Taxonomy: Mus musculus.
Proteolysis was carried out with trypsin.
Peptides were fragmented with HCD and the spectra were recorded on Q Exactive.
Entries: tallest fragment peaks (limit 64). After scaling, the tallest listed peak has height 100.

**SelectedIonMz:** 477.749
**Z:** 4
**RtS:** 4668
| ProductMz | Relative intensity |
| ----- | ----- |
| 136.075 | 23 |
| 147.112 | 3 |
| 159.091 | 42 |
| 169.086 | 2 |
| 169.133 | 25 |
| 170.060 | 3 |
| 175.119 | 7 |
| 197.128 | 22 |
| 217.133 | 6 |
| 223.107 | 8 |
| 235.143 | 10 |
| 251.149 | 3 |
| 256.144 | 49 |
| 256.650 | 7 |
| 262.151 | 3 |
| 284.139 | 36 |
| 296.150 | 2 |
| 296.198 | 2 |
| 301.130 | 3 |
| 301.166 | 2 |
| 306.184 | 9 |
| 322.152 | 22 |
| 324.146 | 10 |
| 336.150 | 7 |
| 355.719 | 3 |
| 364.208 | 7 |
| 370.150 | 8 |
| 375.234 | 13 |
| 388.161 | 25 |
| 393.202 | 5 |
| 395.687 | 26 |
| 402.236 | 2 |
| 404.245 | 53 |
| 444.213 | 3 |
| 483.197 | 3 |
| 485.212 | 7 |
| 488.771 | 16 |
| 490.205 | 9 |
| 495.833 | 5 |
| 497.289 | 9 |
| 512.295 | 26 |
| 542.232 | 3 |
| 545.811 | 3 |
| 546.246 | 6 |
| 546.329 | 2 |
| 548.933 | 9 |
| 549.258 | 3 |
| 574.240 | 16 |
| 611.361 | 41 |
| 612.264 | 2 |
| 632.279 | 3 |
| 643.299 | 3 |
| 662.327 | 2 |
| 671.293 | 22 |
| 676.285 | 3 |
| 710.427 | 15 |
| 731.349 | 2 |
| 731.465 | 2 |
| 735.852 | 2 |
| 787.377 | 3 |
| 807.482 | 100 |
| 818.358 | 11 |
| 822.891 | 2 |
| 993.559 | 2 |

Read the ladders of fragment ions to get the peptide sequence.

Since the precursor at m/z 477.749 has charge 4+, its neutral mass is 1906.967 Da.

y series from the C-terminal end, starting value H2O + H+ (19.018):
y1 175.119: +156.101 = R
y2 262.151: +87.032 = S
y3 375.234: +113.083 = L/I
y4 512.295: +137.061 = H
y5 611.361: +99.066 = V
y6 710.427: +99.066 = V
y7 807.482: +97.055 = P
y8 993.559: +186.077 = W
Step from the final y ion to the whole peptide (MH+): 914.42 = an unresolved gap

b series, reading in from the N-terminus, initial value a proton (1.007):
b? 388.161: +387.154 = an unresolved gap
b? 574.240: +186.079 = W
b? 671.293: +97.053 = P
b? 818.358: +147.065 = F

The complement of y 993.559 lies 97.06 from b 818.358: P

Result: (387.154 Da)WPFPWPVVHLSR, incomplete where a mass is shown. I and L are not distinguished.

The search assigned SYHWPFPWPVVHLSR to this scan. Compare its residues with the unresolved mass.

387.154 Da is SYH, whose residues add up to 387.154.
The whole peptide comes to 1906.963 Da, against 1906.967 measured.

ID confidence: 99%
Fragment assignments:
- y1, 175.119
- y2, 262.151
- y3, 375.234
- y4, 512.295
- y4(2+), 256.650
- y5, 611.361
- y5(2+), 306.184
- y6, 710.427
- y6(2+), 355.719
- y7, 807.482
- y7(2+), 404.245
- y8, 993.559
- y8(2+), 497.289
- y9(2+), 545.811
- y9(3+), 364.208
- b3, 388.161
- b4, 574.240
- b5, 671.293
- b5(2+), 336.150
- b6, 818.358
- y8-NH3(2+), 488.771
- b3-H2O, 370.150
- a2, 223.107
- a4, 546.246
- a5, 643.299
- internal PV-CO, 169.133
- internal PV, 197.128
- internal HL, 251.149
- internal WP-CO, 256.144
- internal WP, 284.139
- internal HW-CO, 296.150
- internal PVV, 296.198
- internal YH, 301.130
- internal HW, 324.146
- imm. Y, 136.075
- imm. W, 159.091